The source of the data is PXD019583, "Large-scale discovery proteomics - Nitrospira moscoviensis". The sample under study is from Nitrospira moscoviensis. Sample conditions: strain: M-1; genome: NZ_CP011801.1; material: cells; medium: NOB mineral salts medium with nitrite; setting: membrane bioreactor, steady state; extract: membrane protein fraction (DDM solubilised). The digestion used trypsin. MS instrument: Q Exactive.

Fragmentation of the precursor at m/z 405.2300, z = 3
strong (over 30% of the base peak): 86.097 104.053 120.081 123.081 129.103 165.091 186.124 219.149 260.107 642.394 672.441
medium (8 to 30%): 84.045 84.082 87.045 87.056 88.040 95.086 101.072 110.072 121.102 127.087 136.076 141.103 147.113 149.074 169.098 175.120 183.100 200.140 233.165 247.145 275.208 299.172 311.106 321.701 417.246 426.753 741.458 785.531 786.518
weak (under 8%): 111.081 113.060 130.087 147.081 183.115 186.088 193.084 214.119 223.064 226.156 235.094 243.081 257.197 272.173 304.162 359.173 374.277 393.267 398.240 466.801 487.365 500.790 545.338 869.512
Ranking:
1. NVMQVPKLER - 99%
Molecular formula: C52H92N16O15S; Calculated mass: 1212.6649 Da; Precursor error: +2.7 ppm; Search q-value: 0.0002; Protein match: Large ribosomal subunit protein uL5 (rplE, A0A0K2G9J7); Protein positions: 60-69; Taxon: Nitrospira moscoviensis; Measured neutral mass: 1212.668 Da; Order not shown by the fragments: N1-V2, M3-Q4
Peak identities:
| m/z | ion |
|---|---|
| 175.12 | y1 |
| 304.16 | y2 |
| 417.25 | y3 |
| 545.34 | y4 |
| 642.39 | y5 |
| 321.70 | y5++ |
| 741.46 | y6 |
| 500.79 | y8++ |
| 214.12 | b2 |
| 426.75 | y7-NH3++ |
| 87.06 | a1 |
| 186.12 | a2 |
| 359.17 | VMQ internal |
| 84.05 | imm E-H2O |
| 84.08 | imm K-NH3 |
| 86.10 | imm L/I |
| 101.07 | imm Q |
| 104.05 | imm M |